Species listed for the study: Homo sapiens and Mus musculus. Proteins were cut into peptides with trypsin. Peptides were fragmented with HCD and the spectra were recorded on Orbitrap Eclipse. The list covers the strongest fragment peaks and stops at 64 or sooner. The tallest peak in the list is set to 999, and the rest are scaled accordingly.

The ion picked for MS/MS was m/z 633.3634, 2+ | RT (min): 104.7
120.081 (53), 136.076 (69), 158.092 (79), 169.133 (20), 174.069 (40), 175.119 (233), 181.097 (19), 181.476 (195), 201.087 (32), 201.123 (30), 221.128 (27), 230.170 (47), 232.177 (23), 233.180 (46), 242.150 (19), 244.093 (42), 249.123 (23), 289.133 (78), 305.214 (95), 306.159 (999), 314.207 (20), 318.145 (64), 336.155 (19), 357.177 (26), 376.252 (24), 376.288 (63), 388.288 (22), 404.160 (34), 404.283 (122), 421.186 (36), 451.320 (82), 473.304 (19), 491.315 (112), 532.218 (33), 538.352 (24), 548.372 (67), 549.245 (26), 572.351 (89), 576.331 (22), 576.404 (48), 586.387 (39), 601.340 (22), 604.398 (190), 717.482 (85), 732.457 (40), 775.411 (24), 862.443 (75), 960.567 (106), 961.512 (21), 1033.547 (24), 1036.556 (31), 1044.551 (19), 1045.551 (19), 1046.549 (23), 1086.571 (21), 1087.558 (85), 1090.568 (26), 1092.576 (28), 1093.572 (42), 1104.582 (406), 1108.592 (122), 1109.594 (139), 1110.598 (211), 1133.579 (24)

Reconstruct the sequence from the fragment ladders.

Since the precursor at m/z 633.3634 has charge 2+, its neutral mass is 1264.712 Da.

y series, C-terminal residue first, counted from water plus a proton (19.018):
y1 175.119: +156.101 = R
y2 306.159: +131.040 = M
y3 421.186: +115.027 = D
y4 549.245: +128.059 = Q
y6 775.411: +226.166 = maybe L/I + L/I
y7 862.443: +87.032 = S
From the end of the y ladder to the whole peptide (MH+): 403.28 = V with the terminal +304.21

b-ion series, N-terminus onward, starting at 1.007 (a proton):
b1 404.283: +403.276 = V with the terminal +304.21
b2 491.315: +87.032 = S
b3 604.398: +113.083 = L/I
b4 717.482: +113.084 = L/I
b6 960.567: +243.085 = a gap that could be D + Q, or E + N, or G + W
Difference between MH+ less water and the last b ion: 287.14 = a gap that could be M + R, or T + W

The sequence assigned to this spectrum is (+304.21)-VSLIQDMR, and its computed mass is 1264.713 Da. The masses do not tell L from I, so that choice is not read from the ladders.

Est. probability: 99%
Peak assignments: 158.092 -> y1-NH3; 175.119 -> y1; 201.123 -> internal SL; 242.150 -> internal IQ; 244.093 -> internal QD; 289.133 -> y2-NH3; 305.214 -> tag ion; 306.159 -> y2; 314.207 -> internal SLI; 357.177 -> internal IQD; 376.288 -> a1; 404.160 -> y3-NH3; 404.283 -> b1; 421.186 -> y3; 473.304 -> b2-H2O; 491.315 -> b2; 532.218 -> y4-NH3; 549.245 -> y4; 576.404 -> a3; 586.387 -> b3-H2O; 604.398 -> b3; 717.482 -> b4; 775.411 -> y6; 862.443 -> y7; 960.567 -> b6